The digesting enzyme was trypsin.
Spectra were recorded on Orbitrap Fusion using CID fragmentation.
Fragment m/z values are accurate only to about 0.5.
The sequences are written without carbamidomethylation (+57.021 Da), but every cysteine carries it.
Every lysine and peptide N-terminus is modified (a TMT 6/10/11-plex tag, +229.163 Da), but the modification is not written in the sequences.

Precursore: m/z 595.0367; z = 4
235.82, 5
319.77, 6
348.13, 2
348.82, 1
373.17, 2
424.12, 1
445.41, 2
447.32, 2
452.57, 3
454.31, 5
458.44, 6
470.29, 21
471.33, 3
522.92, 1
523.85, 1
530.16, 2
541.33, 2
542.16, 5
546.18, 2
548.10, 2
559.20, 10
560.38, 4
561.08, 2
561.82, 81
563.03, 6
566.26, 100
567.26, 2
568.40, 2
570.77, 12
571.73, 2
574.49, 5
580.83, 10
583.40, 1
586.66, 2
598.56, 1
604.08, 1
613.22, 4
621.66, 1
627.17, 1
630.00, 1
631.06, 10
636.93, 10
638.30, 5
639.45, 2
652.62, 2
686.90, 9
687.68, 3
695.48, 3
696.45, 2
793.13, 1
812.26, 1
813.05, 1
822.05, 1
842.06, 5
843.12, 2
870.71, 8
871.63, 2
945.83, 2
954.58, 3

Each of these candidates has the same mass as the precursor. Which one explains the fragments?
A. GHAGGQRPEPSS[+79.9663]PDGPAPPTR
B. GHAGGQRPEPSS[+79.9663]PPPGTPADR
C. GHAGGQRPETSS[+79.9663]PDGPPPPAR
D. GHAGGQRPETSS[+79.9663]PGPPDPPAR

(A)

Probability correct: 0.90
Also possible: GHAGGQRPEPS[+79.9663]SPDGPAPPTR	0.10
Peak labels (top candidate): 373.17 y3, 470.29 y4, 235.82 y4++, 541.33 y5, 638.30 y6, 319.77 y6++, 695.48 y7, 454.31 y9++, 447.32 b7++, 842.06 b14++, 561.82 b14+++, 636.93 b17+++, 686.90 b12-H3PO4++, 580.83 y12-H3PO4++ or b15+++, 631.06 b17-NH3+++ or b17-H2O+++, 570.77 parent-H3PO4++++, 471.33 y4 isotope, 639.45 y6 isotope, 696.45 y7 isotope